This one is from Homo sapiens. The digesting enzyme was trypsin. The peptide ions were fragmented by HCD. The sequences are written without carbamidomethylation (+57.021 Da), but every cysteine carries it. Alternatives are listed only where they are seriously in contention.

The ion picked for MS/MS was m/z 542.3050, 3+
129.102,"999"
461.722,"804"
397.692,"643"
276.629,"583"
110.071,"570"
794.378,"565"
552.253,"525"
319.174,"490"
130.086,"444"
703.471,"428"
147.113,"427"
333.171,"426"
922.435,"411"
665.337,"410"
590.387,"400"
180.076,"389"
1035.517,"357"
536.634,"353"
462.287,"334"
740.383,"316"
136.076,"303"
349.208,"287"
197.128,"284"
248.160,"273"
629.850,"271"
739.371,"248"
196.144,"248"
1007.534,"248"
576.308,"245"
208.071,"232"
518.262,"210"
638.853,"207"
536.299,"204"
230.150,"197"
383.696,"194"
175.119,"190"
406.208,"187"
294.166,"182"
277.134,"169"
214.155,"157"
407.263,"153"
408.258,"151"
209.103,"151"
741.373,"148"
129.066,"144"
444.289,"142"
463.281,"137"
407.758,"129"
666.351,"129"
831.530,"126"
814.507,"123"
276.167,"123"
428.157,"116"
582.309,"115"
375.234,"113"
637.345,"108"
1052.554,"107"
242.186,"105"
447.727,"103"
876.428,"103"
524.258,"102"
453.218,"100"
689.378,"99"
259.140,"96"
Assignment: HREELEQLKLTTK
Reliability: 99%
Precursor mass error: -0.8 ppm; Backbone bonds with an ion: 10 of 12; Source protein: Deubiquitinase OTUD6B (OTUD6B, Q8N6M0); Precursor neutral mass: 1623.893 Da; Order not shown by the fragments: H1-R2
Marked peaks:
110.071 H immonium
129.102 y1-H2O+
130.086 y1-NH3+
147.113 y1+
230.150 y2-H2O+
242.186 int. LK
248.160 y2+
276.629 b4++
294.166 b2+
333.171 b5++
349.208 y3+
397.692 b6++
407.263 y7-H2O++
407.758 y7-NH3++
461.722 b7++
462.287 y4+
518.262 b8++
524.258 a4+
536.299 p-H2O+++
536.634 p-NH3+++
552.253 b4+
582.309 b9++
590.387 y5+
629.850 b10-H2O++
637.345 a5+
638.853 b10++
665.337 b5+
689.378 b11++
703.471 y6+
794.378 b6+
814.507 y7-NH3+
831.530 y7+
922.435 b7+
1035.517 b8+